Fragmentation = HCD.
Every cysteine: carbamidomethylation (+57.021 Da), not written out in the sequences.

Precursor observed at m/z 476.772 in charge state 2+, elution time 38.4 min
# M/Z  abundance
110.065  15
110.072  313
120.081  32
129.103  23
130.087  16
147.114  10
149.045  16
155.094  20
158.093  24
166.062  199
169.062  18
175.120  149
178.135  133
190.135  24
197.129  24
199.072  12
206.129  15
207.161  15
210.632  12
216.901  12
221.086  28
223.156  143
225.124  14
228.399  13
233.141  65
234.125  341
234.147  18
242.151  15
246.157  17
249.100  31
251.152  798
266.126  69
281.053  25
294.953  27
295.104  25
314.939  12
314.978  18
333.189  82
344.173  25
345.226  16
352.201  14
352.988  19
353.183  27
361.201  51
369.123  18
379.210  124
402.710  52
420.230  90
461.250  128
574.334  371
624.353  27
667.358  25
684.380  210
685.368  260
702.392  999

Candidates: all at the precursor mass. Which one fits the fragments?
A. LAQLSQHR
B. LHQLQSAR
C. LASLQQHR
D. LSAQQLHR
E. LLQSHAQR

B, peptide LHQLQSAR.

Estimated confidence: secure, 99%
Annotated peaks:
m/z 702.392: y6+
m/z 251.152: b2+
m/z 574.334: y5+
m/z 110.072: immonium H
m/z 685.368: y6-NH3+
m/z 684.380: y6-H2O+
m/z 175.120: y1+
m/z 223.156: a2+
m/z 461.250: y4+
m/z 379.210: b3+
m/z 420.230: y7++
m/z 333.189: y3+
m/z 266.126: internal HQ
m/z 233.141: b2-H2O+
m/z 361.201: b3-H2O+
m/z 158.093: y1-NH3+
m/z 246.157: y2+
m/z 242.151: internal QL